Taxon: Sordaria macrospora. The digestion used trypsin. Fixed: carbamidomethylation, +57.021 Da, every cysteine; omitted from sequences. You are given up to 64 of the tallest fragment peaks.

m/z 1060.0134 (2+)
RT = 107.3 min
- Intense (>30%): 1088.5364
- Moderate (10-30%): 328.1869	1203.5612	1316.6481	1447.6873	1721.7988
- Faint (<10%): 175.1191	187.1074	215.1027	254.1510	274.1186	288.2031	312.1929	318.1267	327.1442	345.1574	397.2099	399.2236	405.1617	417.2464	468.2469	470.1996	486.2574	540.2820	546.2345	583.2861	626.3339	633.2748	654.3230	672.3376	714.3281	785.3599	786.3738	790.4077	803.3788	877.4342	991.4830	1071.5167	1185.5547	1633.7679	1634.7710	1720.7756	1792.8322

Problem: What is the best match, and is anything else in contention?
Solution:
  DVLASWMLDPNSPFEELR: 99%

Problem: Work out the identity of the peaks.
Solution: 175.1191 [y1] | 187.1074 [a2] | 215.1027 [b2] | 274.1186 [int(SW)] | 288.2031 [y2] | 318.1267 [int(WM)] | 327.1442 [int(ASW-H2O)] | 328.1869 [b3] | 345.1574 [int(ASW)] | 399.2236 [b4] | 405.1617 [int(SWM)] | 417.2464 [y3] | 468.2469 [b5-H2O] | 486.2574 [b5] | 546.2345 [int(WMLD)] | 654.3230 [b6-H2O] | 672.3376 [b6] | 785.3599 [b7-H2O] | 790.4077 [y6] | 803.3788 [b7] | 877.4342 [y7] | 991.4830 [y8] | 1071.5167 [y9-NH3] | 1088.5364 [y9] | 1185.5547 [y10-H2O] | 1203.5612 [y10] | 1316.6481 [y11] | 1447.6873 [y12] | 1633.7679 [y13]

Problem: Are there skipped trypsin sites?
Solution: Zero missed sites.

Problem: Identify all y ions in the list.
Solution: y1, y2, y3, y6, y7, y8, y9, y10, y11, y12 and y13.

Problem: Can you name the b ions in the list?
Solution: b2, b3, b4, b5, b6 and b7.

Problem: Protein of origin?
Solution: DEAD/DEAH box helicase (SMACR_01134, A0A8S8ZM46), residues 1039 to 1056.